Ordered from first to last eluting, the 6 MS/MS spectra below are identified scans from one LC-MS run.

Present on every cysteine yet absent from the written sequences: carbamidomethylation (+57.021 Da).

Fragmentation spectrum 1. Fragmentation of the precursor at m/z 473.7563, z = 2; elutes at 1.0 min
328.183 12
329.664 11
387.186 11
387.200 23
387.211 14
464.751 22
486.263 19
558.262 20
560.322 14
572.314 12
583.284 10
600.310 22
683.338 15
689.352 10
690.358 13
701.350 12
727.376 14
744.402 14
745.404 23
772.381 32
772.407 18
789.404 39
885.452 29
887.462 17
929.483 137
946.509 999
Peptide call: RTEVNTAR
Match probability: 0.90
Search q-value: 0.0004; Organism: Caulobacter vibrioides
Marked peaks: 387.200 is b3, 464.751 is p-H2O++, 486.263 is b4, 560.322 is y5, 572.314 is a5, 583.284 is b5-NH3, 600.310 is b5, 683.338 is b6-H2O, 689.352 is y6, 701.350 is b6, 744.402 is a7, 772.407 is b7, 946.509 is p

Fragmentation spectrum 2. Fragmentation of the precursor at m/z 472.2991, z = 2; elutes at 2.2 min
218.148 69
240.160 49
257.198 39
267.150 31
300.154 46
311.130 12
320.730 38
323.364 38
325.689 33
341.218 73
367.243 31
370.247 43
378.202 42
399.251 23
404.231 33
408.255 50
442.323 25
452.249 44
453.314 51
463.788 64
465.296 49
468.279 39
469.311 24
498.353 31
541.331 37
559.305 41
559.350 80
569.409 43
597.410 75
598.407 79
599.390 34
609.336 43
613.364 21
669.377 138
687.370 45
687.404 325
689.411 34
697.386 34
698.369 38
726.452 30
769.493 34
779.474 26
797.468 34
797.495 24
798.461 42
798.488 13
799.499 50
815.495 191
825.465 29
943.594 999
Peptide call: KKQLVEAK
Match probability: 0.99
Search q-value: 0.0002; Organism: Caulobacter vibrioides
Marked peaks: 218.148 is y2, 257.198 is b2, 300.154 is int VEA, 341.218 is int QLV, 367.243 is b3-H2O, 370.247 is int KQL, 399.251 is b7++, 408.255 is y7++, 463.788 is p-NH3++, 469.311 is int KQLV, 541.331 is y5-H2O, 559.350 is y5, 597.410 is b5, 687.404 is y6, 726.452 is b6, 769.493 is a7, 779.474 is b7-H2O, 797.495 is b7, 798.461 is y7-NH3, 815.495 is y7, 943.594 is p

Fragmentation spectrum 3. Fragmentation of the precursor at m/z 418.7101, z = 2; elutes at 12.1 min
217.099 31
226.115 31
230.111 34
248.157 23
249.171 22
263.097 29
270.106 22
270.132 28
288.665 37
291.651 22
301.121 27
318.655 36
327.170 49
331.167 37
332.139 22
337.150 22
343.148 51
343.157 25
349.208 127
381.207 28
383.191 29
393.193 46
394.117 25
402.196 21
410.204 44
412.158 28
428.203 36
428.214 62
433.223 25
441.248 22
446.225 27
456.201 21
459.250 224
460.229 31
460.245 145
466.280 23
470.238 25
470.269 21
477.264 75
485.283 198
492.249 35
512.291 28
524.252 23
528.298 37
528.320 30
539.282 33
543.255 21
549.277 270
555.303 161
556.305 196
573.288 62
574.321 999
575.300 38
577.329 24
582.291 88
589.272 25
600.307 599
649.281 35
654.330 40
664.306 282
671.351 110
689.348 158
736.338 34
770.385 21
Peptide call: FDPQTTK
Match probability: 0.99
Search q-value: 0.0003; Organism: Caulobacter vibrioides
Marked peaks: 248.157 is y2, 349.208 is y3, 410.204 is p-NH3++, 428.214 is int PQTT, 459.250 is y4-H2O, 460.245 is y4-NH3, 477.264 is y4, 556.305 is y5-H2O, 574.321 is y5, 589.272 is b5, 689.348 is y6

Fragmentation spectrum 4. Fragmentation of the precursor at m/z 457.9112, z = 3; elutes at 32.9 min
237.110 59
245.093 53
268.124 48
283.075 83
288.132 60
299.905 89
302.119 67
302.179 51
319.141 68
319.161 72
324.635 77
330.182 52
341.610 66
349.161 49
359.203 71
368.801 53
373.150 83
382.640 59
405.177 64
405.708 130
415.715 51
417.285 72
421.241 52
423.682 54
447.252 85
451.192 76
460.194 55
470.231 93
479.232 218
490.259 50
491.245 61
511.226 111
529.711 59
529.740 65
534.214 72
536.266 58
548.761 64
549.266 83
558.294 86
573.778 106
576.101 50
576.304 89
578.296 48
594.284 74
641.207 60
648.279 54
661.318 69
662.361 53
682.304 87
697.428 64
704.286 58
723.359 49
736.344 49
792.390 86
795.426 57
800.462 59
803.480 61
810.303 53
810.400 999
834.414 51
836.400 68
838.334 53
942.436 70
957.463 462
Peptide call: LLSTFSFEKDGK
Match probability: 0.99
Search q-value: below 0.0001; Organism: Caulobacter vibrioides
Marked peaks: 319.161 is y3, 405.708 is y7++, 447.252 is y4, 470.231 is y8-H2O++, 479.232 is y8++, 558.294 is y5-H2O, 576.304 is y5, 723.359 is y6, 792.390 is y7-H2O, 810.400 is y7, 957.463 is y8

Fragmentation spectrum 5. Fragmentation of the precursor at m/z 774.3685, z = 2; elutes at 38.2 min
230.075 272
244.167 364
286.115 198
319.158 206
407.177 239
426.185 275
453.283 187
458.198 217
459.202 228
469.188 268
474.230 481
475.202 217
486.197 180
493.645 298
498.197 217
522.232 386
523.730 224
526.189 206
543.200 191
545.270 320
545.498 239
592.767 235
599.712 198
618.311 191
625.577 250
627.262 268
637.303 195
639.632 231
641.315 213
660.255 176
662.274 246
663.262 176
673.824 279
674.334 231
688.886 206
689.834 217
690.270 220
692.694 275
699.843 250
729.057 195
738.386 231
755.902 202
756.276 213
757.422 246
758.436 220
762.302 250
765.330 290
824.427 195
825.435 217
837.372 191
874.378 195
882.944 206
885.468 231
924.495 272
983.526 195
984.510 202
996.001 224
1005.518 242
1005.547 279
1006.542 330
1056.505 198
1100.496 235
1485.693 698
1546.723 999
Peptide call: NGNAGEFTGLLSPDR
Match probability: 0.90
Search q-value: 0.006; Organism: Caulobacter vibrioides
Marked peaks: 286.115 is b3, 474.230 is y4, 526.189 is b6-NH3, 757.422 is y7, 1005.547 is y9, 1006.542 is y9 iso1, 1056.505 is b11-H2O

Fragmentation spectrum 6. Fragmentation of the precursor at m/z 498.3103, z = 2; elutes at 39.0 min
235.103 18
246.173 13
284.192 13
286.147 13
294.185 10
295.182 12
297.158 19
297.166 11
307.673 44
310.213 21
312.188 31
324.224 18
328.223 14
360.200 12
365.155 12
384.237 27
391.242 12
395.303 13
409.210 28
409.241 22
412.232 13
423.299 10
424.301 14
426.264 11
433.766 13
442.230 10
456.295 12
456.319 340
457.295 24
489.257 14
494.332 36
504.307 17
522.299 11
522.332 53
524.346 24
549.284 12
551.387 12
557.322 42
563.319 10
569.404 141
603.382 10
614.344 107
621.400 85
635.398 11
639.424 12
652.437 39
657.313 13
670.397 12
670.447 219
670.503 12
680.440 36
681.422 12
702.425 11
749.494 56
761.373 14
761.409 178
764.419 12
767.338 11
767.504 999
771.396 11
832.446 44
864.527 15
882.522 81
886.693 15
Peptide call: LDPTLPLVK
Match probability: 0.99
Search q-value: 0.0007; Organism: Caulobacter vibrioides
Marked peaks: 310.213 is int PLV, 409.210 is b4-H2O, 423.299 is int LPLV, 456.319 is y4, 522.332 is int PTLPL, 569.404 is y5, 621.400 is int PTLPLV, 652.437 is y6-H2O, 670.447 is y6, 749.494 is y7-H2O, 767.504 is y7, 864.527 is y8-H2O
Probable second peptide in the scan: YAFGPVWR, 2+, precursor 498.26. Ions: 557.322 is y4, 614.344 is y5, 761.409 is y6, 832.446 is y7

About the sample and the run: The sample comes from Caulobacter vibrioides NA1000. Experimental condition: strain: NA1000; medium: PYE. The proteins were cleaved with trypsin. The mass spectrometer was timsTOF Pro.